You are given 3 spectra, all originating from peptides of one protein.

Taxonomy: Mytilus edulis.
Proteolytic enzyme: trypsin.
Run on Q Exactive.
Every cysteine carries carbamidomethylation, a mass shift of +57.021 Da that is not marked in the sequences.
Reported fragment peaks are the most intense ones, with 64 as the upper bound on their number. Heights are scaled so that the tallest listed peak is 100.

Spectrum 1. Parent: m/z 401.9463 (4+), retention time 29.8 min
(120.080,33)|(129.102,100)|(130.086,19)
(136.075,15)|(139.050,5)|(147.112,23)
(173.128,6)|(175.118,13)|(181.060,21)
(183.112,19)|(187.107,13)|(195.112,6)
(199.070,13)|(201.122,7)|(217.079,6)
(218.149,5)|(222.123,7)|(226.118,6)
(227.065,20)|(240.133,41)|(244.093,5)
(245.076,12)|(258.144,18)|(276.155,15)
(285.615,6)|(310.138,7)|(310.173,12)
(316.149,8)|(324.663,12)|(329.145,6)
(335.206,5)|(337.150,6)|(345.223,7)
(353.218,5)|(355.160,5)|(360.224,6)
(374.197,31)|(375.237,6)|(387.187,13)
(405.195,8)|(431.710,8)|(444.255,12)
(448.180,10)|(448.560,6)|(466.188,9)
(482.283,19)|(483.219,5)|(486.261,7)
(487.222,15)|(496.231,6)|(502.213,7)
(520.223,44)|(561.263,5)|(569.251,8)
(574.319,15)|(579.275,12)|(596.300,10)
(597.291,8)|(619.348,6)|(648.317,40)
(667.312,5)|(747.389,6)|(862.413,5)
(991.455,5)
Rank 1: EDQKIEDVKDEEK
Conf.: 0.99
Other contenders: none found
Labelled peaks: y1 = 147.112 | y2 = 276.155 | y3 = 405.195 | y4 = 520.223 | y5 = 648.317 | y5²⁺ = 324.663 | y6 = 747.389 | y6²⁺ = 374.197 | y7 = 862.413 | y7²⁺ = 431.710 | y8 = 991.455 | y8²⁺ = 496.231 | b2 = 245.076 | y1-H2O = 129.102 | y1-NH3 = 130.086 | y2-H2O = 258.144 | y3-H2O = 387.187 | y4-H2O = 502.213 | y5-NH3²⁺ = 316.149 | y8-H2O²⁺ = 487.222 | b2-H2O = 227.065 | b4-H2O = 483.219 | b5-H2O = 596.300 | b5-NH3 = 597.291 | a2 = 217.079 | int DQ = 244.093

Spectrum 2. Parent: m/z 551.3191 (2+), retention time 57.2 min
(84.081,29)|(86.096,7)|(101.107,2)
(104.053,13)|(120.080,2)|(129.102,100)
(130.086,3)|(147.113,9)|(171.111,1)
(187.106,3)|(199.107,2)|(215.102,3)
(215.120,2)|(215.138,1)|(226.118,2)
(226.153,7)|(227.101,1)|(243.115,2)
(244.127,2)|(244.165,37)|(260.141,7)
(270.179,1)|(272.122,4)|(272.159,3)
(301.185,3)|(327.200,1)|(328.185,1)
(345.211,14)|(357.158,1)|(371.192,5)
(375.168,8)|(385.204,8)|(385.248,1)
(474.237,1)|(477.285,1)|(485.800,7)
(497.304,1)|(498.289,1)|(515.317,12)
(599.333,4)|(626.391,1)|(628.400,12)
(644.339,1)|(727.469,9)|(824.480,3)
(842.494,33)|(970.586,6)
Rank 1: MKDVLGITPK
Conf.: 0.99
Other contenders: none found
Labelled peaks: y1 = 147.113 | y2 = 244.165 | y3 = 345.211 | y5 = 515.317 | y6 = 628.400 | y7 = 727.469 | y8 = 842.494 | y9 = 970.586 | y9²⁺ = 485.800 | b2 = 260.141 | b3 = 375.168 | b4 = 474.237 | b6 = 644.339 | y1-H2O = 129.102 | y1-NH3 = 130.086 | y2-H2O = 226.153 | y3-H2O = 327.200 | y3-NH3 = 328.185 | y5-H2O = 497.304 | y5-NH3 = 498.289 | y8-H2O = 824.480 | y9-NH3²⁺ = 477.285 | b2-NH3 = 243.115 | b3-H2O = 357.158 | int LG = 171.111 | int DV-CO = 187.106 | int TP = 199.107 | int DV = 215.102 | int IT = 215.138 | int KD = 244.127 | int VLG = 270.179 | int GIT = 272.159 | int DVLG = 385.204 | K-NH3 immonium = 84.081 | L/I immonium = 86.096 | K immonium = 101.107 | M immonium = 104.053

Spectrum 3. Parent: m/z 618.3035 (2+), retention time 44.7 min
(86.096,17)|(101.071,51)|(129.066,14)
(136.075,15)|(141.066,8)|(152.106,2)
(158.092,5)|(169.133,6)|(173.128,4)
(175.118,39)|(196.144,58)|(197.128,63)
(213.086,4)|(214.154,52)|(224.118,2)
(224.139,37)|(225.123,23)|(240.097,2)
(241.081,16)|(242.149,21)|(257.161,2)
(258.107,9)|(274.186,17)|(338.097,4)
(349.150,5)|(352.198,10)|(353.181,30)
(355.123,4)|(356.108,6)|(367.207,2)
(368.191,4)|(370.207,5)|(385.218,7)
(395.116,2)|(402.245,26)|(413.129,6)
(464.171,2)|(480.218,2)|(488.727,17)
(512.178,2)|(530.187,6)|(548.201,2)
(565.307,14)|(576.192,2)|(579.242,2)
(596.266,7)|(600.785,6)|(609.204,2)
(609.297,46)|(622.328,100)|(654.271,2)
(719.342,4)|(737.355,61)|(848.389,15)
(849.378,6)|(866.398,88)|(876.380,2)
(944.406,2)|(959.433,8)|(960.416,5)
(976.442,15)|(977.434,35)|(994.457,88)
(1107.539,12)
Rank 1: QLQEDGYQVR
Conf.: 0.99
Other contenders: none found
Labelled peaks: y1 = 175.118 | y2 = 274.186 | y3 = 402.245 | y4 = 565.307 | y5 = 622.328 | y6 = 737.355 | y7 = 866.398 | y8 = 994.457 | y9 = 1107.539 | b2 = 242.149 | b3 = 370.207 | y1-NH3 = 158.092 | y2-NH3 = 257.161 | y3-NH3 = 385.218 | y6-H2O = 719.342 | y7-H2O = 848.389 | y7-NH3 = 849.378 | y8-H2O = 976.442 | y8-NH3 = 977.434 | y8-H2O²⁺ = 488.727 | b2-H2O = 224.139 | b2-NH3 = 225.123 | b3-H2O = 352.198 | b3-NH3 = 353.181 | b5-H2O = 596.266 | b6-NH3 = 654.271 | b8-H2O = 944.406 | a1 = 101.071 | a2 = 214.154 | parent-H2O²⁺ = 609.297 | int QE-H2O = 240.097 | int QE = 258.107 | int GYQ = 349.150 | L/I immonium = 86.096 | Y immonium = 136.075

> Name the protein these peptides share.
NAD-dependent epimerase/dehydratase domain-containing protein (MEDL_32712, A0A8S3SEA7).

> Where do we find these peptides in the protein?
QLQEDGYQVR (26-35), MKDVLGITPK (321-330), EDQKIEDVKDEEK (405-417).

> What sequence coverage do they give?
The covered part amounts to 33 of 450 residues (7%).